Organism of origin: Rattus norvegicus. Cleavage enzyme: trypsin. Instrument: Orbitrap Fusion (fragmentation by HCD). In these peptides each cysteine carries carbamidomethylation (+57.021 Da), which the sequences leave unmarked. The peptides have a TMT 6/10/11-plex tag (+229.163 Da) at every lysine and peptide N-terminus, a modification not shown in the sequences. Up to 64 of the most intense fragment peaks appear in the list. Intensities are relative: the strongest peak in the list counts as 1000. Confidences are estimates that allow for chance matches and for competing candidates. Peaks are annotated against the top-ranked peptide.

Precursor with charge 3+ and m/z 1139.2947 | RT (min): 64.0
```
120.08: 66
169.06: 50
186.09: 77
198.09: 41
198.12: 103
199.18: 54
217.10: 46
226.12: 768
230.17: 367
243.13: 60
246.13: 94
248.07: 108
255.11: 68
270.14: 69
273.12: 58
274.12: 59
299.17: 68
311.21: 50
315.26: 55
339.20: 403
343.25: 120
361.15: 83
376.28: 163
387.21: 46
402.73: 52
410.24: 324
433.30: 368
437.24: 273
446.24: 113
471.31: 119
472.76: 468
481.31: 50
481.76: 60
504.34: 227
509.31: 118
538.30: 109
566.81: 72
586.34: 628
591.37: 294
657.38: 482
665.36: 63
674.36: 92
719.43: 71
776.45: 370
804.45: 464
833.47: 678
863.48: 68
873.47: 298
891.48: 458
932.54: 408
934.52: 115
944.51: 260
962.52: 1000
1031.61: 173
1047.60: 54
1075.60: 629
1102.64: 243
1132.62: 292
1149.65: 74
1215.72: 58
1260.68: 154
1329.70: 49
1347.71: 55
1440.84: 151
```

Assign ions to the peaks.
376.28 y1; 433.30 y2; 504.34 y3; 591.37 y4; 719.43 y5; 776.45 y6; 833.47 y7; 932.54 y8; 1031.61 y9; 1102.64 y10; 1215.72 y11; 1440.84 y13; 343.25 b1; 471.31 b2; 586.34 b3; 657.38 b4; 804.45 b5; 891.48 b6; 962.52 b7; 1075.60 b8; 1132.62 b9; 1260.68 b10; 1347.71 b11; 873.47 b6-H2O; 944.51 b7-H2O; 1329.70 b11-H2O; 315.26 a1; 863.48 a6; 934.52 a7; 1047.60 a8; 186.09 GQ internal; 198.12 PQ-CO internal; 226.12 PQ internal; 243.13 LE internal; 246.13 CL-CO internal; 248.07 SC internal; 255.11 GQS-H2O internal; 273.12 GQS internal; 274.12 CL internal; 299.17 LGQ internal; 339.20 LPQ internal; 361.15 SCL internal; 387.21 CLL internal; 410.24 PQIA internal; 509.31 PQIAV internal; 120.08 imm. F; 230.17 whole tag

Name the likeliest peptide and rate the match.
LQDAFSALGQSCLLELPQIAVVGGQSAGK
Match confidence: firm, 99%

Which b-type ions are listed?
b1, b2, b3, b4, b5, b6, b7, b8, b9, b10 and b11.

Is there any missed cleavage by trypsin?
The peptide contains none.

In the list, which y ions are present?
y1, y2, y3, y4, y5, y6, y7, y8, y9, y10, y11 and y13.

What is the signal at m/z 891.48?
m/z 891.48 = b6; the first 6 residues (LQDAFS), charge 1+.